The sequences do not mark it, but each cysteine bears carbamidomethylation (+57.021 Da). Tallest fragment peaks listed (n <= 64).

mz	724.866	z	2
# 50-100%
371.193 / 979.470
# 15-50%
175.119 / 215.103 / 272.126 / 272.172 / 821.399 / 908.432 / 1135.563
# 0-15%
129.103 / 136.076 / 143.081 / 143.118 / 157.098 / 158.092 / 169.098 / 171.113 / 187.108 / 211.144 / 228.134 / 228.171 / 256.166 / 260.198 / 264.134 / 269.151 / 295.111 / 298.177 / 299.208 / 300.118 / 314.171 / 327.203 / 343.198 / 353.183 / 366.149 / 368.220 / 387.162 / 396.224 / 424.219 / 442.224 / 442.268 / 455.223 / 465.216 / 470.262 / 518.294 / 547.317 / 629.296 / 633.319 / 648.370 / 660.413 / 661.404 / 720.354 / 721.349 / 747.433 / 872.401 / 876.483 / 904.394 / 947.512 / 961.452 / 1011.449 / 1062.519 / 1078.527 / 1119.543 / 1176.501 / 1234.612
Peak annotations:
979.470: y9
371.193: b4
908.432: y8
1135.563: y11
215.103: b2
175.119: y1
272.126: int. DVG
821.399: y7
1078.527: y10
157.098: int. VG
518.294: y4
720.354: y6
256.166: int. VGV
129.103: int. VG-CO
343.198: a4
187.108: a2
442.268: a5
314.171: b3
470.262: b5
961.452: y9-H2O
143.118: int. VA-CO
353.183: b4-H2O
327.203: int. VGVA
171.113: int. VA
228.134: int. GVA
633.319: y5
158.092: y1-NH3
ID: VDVGVASTSDTLER
Posterior probability: 0.99
Not ruled out: none in contention
Mods: none
Calculated monoisotopic mass: 1447.7155 Da
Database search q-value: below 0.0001
Source protein: Amino acid ABC transporter substrate-binding protein, PAAT family (Pden_4864, A1BBN0)
Residues: 92-105
Order not shown by the fragments: V1-D2, T11-E13
Probable co-eluting peptide: AADDEAEVTLTASR [z=2] - b2 143.081, y5 547.317, y6 648.370, y7 747.433, y8 876.483, y9 947.512

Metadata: Sample organism: Paracoccus denitrificans PD1222. The sample: strain: PD1222; material: cells; time: mid-exponential phase; extract: SDS lysate, tryptic peptides (SP3). Digestion: trypsin. MS instrument: Q Exactive.